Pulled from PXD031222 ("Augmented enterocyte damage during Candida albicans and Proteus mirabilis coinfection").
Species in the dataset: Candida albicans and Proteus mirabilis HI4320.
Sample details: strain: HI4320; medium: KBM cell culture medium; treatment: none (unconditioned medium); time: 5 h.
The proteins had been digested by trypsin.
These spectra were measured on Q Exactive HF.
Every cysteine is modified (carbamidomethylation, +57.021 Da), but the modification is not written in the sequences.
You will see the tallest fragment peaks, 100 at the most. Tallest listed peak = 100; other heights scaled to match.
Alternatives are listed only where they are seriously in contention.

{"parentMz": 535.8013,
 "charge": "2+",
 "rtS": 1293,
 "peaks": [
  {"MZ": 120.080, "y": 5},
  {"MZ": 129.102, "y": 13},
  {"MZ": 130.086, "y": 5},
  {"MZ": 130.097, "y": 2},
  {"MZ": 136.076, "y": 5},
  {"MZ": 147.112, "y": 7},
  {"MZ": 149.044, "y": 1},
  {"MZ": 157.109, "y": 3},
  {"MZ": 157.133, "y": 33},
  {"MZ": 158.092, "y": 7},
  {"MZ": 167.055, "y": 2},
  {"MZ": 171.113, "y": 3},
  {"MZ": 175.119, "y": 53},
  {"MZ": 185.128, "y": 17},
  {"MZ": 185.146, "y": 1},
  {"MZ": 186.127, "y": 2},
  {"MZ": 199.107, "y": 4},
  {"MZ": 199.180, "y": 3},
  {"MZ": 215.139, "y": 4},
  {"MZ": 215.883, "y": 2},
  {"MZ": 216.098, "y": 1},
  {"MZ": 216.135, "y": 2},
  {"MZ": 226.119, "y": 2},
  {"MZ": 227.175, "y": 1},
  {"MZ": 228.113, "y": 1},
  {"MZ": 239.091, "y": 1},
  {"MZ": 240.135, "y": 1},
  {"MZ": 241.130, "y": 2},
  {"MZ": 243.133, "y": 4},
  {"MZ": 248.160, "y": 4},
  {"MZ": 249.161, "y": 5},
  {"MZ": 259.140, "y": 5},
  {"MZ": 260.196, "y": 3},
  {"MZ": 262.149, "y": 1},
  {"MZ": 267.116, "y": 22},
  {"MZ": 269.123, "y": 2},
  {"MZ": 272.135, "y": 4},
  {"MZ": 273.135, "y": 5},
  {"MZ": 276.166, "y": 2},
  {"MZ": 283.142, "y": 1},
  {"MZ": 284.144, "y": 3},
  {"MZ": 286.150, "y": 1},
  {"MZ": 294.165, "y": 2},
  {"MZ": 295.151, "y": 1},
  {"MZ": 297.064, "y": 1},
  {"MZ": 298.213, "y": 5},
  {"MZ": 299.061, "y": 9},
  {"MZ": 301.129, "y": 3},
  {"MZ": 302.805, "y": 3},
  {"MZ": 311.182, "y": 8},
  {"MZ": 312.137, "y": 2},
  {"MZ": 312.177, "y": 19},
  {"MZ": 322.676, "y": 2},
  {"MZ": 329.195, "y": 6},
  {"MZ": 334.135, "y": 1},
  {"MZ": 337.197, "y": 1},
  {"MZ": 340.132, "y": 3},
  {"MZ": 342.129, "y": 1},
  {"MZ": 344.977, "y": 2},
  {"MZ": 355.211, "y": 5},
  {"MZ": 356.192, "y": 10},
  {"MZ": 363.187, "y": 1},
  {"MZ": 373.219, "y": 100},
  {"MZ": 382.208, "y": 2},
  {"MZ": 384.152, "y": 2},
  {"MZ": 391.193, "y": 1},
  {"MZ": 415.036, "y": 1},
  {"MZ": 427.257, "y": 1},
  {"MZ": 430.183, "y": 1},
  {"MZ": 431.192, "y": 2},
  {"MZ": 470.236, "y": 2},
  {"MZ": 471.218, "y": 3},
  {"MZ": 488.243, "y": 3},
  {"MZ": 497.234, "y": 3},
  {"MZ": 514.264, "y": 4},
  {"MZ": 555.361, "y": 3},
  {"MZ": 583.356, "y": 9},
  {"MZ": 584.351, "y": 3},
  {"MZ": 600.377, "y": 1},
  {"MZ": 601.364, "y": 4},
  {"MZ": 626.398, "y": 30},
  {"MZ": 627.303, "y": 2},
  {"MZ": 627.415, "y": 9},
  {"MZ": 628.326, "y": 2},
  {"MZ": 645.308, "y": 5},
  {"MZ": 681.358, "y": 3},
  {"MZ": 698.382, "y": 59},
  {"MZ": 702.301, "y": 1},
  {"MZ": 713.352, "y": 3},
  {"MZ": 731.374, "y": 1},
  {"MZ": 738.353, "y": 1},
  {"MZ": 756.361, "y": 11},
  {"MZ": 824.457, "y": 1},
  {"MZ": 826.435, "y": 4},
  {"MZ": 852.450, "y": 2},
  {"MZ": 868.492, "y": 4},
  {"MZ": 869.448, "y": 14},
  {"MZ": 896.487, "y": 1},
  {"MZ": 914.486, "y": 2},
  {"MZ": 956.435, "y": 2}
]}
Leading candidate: ALLERDPTR
Certainty: 99%
Close rivals: n/a
Intensity explained: 60%
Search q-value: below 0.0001
Species: Proteus mirabilis
Precursor neutral mass: 1069.588 Da
Residues the ladder does not order: A1-L2
Fragment annotation: 157.11 y1-H2O+; 157.13 a2+; 158.09 y1-NH3+; 171.11 int PT-CO; 175.12 y1+; 185.13 b2+; 199.11 int PT; 199.18 int LL-CO; 215.14 int LE-CO; 227.18 int LL; 243.13 int LE; 259.14 y2-NH3+; 272.14 int RD; 276.17 y2+; 286.15 int ER; 298.21 b3+; 322.68 y5++; 355.21 y3-H2O+; 356.19 y3-NH3+; 373.22 y3+; 427.26 b4+; 470.24 y4-H2O+; 471.22 y4-NH3+; 488.24 y4+; 514.26 int LERD; 555.36 a5+; 583.36 b5+; 681.36 b6-NH3+; 698.38 b6+; 756.36 y6-NH3+; 868.49 a8+; 869.45 y7-NH3+; 896.49 b8+